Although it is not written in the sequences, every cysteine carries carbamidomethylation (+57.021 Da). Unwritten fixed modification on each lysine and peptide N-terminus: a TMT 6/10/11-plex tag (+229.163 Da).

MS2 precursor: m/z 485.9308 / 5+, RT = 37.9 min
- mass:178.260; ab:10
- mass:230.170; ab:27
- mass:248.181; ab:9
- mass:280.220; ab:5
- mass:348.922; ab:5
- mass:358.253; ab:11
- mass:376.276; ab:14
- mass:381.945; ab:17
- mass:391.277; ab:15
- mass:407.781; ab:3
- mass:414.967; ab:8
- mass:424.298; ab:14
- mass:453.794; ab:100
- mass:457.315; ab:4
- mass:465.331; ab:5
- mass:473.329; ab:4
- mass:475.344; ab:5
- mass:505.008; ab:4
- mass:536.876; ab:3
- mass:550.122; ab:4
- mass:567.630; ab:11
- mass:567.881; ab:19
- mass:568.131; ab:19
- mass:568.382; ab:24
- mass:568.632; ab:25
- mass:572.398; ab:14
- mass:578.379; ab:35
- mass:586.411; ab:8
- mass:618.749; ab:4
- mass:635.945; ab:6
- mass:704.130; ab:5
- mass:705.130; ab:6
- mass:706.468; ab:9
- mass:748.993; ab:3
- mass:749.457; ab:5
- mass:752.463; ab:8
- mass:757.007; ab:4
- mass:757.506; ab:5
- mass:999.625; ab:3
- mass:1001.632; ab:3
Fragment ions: [(376.276, "y1+ +K"), (475.344, "y2+ +V"), (572.398, "y3+ +P"), (465.331, "y4++ +K"), (578.379, "y6++ +PE"), (536.876, "b3++ +KKQ"), (358.253, "b3+++"), (586.411, "b4++ +V"), (391.277, "b4+++"), (635.945, "b5++ +V"), (424.298, "b5+++"), (748.993, "b7++ +PE"), (618.749, "b8+++ +K"), (230.170, "whole tag")]
Peptide matches:
  KKQVVPEKPVK (99%)
Modifications: only the fixed ones
Formula: C99[13C]20H206N21[15N]5O25
Monoisotopic mass: 2424.6170 Da
Precursor mass error: +0.2 ppm
Intensity explained: 34%
Cleavages seen: 7 of 10
Protein: Activated RNA polymerase II transcriptional coactivator p15 (Sub1, A0A8C2LFM7)
Residues: 28-38
Precursor neutral mass: 2424.618 Da
Residues whose order the peaks leave open: K1-Q3, P6-E7

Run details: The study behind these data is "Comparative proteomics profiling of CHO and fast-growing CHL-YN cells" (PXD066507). The origin of the sample is Cricetulus griseus. The study compares the proteomes of antibody-producing Chinese hamster lung (CHL-YN) cells, antibody-producing CHO-K1 cells and Chinese hamster lung tissue. The aim is to find which features of the fast-growing CHL-YN host come from the tissue and which are unique to the cell line. Biological triplicates of each group were TMT10plex-labelled, pooled and fractionated into 24 fractions, so each run holds all groups. Recorded for this sample: tmt channels: CHO-K1-IgG cells, CHL-YN-IgG cells, lung tissue (triplicates); fraction: 23. For digestion, trypsin was used. Acquisition details: instrument Orbitrap Fusion Lumos, fragmentation HCD.